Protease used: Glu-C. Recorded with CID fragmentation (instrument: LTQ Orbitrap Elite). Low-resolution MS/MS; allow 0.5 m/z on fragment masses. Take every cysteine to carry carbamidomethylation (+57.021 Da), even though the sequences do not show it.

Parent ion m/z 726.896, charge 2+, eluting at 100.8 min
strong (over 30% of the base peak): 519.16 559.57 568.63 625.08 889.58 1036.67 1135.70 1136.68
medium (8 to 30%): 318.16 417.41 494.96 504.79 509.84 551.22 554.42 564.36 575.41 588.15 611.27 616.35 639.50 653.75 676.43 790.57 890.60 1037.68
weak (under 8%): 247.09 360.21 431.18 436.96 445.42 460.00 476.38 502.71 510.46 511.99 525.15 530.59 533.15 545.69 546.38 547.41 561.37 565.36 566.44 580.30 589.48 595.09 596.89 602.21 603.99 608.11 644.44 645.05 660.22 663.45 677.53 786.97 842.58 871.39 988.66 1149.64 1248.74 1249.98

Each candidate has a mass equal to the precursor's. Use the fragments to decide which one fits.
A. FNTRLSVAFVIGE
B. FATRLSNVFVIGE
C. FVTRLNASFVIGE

Answer: B
Matches among the b and y ions: 14 for A, 17 for B and 15 for C.

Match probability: 99%
Fragment assignments: 318.16 (y3), 417.41 (y4), 476.38 (b4), 519.16 (b9++), 546.38 (y5-H2O), 559.57 (b10-H2O++), 561.37 (a5), 564.36 (y5), 565.36 (y5 M+1), 568.63 (b10++), 589.48 (b5), 625.08 (b11++), 653.75 (y12++ or b12++), 663.45 (y6), 676.43 (b6), 677.53 (b6 M+1), 790.57 (b7), 889.58 (b8), 890.60 (b8 M+1), 1036.67 (b9), 1037.68 (b9 M+1), 1135.70 (b10), 1136.68 (b10 M+1), 1248.74 (b11)